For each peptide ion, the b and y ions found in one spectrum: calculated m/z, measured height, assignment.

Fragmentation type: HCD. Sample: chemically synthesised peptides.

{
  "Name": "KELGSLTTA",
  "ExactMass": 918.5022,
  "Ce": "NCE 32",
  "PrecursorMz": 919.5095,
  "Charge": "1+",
  "peakList": [[258.145, 44, "b2"], [371.229, 44, "b3"], [515.282, 32, "b5"], [628.366, 100, "b6"], [729.414, 35, "b7"], [830.462, 30, "b8"]]
}

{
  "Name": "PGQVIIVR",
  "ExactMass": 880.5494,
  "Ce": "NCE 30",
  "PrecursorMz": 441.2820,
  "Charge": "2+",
  "peakList": [[155.081, 27, "b2"], [175.119, 27, "y1"], [250.681, 2, "y4(2+)"], [274.187, 10, "y2"], [283.140, 52, "b3"], [364.245, 2, "y6(2+)"], [382.208, 18, "b4"], [387.271, 26, "y3"], [495.293, 5, "b5"], [500.355, 64, "y4"], [599.424, 58, "y5"], [608.377, 2, "b6"], [727.482, 37, "y6"], [784.504, 100, "y7"]]
}

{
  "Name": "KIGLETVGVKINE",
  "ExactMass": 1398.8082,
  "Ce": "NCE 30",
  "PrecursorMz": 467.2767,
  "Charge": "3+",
  "peakList": [[148.060, 18, "y1"], [242.186, 4, "b2"], [262.103, 4, "y2"], [271.171, 1, "b5(2+)"], [301.679, 1, "y5(2+)"], [321.695, 4, "b6(2+)"], [330.190, 2, "y6(2+)"], [375.187, 4, "y3"], [379.724, 4, "y7(2+)"], [399.740, 1, "b8(2+)"], [412.292, 11, "b4"], [430.248, 1, "y8(2+)"], [503.282, 23, "y4"], [541.334, 27, "b5"], [569.863, 2, "b11(2+)"], [602.351, 11, "y5"], [626.885, 3, "b12(2+)"], [642.382, 85, "b6"], [659.372, 100, "y6"], [741.451, 7, "b7"], [758.441, 9, "y7"], [798.472, 3, "b8"], [859.488, 2, "y8"], [897.540, 4, "b9"]]
}

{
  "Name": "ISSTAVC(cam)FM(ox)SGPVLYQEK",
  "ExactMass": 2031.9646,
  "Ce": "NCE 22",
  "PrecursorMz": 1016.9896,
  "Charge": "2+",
  "peakList": [[276.155, 11, "y2"], [404.214, 29, "y3"], [460.240, 16, "b5"], [559.309, 26, "b6"], [567.277, 53, "y4"], [680.361, 46, "y5"], [876.483, 22, "y7"], [916.932, 7, "y16(2+)"], [933.504, 25, "y8"], [1020.536, 26, "y9"], [1157.497, 10, "b11"], [1167.571, 27, "y10"], [1314.640, 32, "y11"], [1353.618, 27, "b13"], [1466.702, 28, "b14"], [1474.671, 100, "y12"], [1573.739, 25, "y13"], [1629.765, 23, "b15"], [1644.776, 8, "y14"]]
}

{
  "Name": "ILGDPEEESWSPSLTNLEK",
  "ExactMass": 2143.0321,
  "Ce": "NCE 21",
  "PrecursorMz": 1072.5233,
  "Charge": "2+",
  "peakList": [[147.113, 7, "y1"], [227.175, 12, "b2"], [276.155, 8, "y2"], [284.197, 2, "b3"], [389.239, 5, "y3"], [399.224, 32, "b4"], [496.277, 2, "b5"], [503.282, 9, "y4"], [604.330, 19, "y5"], [625.319, 9, "b6"], [717.414, 4, "y6"], [754.362, 16, "b7"], [804.446, 2, "y7"], [873.415, 100, "y15(2+)"], [883.404, 24, "b8"], [901.499, 78, "y8"], [930.929, 7, "y16(2+)"], [959.439, 33, "y17(2+)"], [970.436, 14, "b9"], [988.531, 75, "y9"], [1015.981, 10, "y18(2+)"], [1156.516, 28, "b10"], [1174.610, 19, "y10"], [1243.548, 29, "b11"], [1261.642, 27, "y11"], [1390.685, 14, "y12"], [1427.633, 2, "b13"], [1519.728, 7, "y13"], [1540.717, 5, "b14"], [1641.764, 2, "b15"], [1648.770, 2, "y14"], [1745.823, 19, "y15"], [1868.891, 2, "b17"], [1917.871, 3, "y17"], [1997.934, 2, "b18"]]
}

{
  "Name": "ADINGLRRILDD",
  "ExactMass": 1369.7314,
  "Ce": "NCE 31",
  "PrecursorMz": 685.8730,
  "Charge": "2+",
  "peakList": [[134.045, 1, "y1"], [187.071, 3, "b2"], [249.072, 6, "y2"], [300.155, 2, "b3"], [362.156, 1, "y3"], [394.225, 1, "y6(2+)"], [414.198, 1, "b4"], [448.757, 4, "b8(2+)"], [450.767, 1, "y7(2+)"], [471.220, 1, "b5"], [479.277, 26, "y8(2+)"], [505.299, 2, "b9(2+)"], [536.299, 2, "y9(2+)"], [561.841, 4, "b10(2+)"], [592.841, 100, "y10(2+)"], [619.354, 50, "b11(2+)"], [631.341, 3, "y5"], [650.354, 1, "y11(2+)"], [740.405, 1, "b7"], [896.506, 1, "b8"]]
}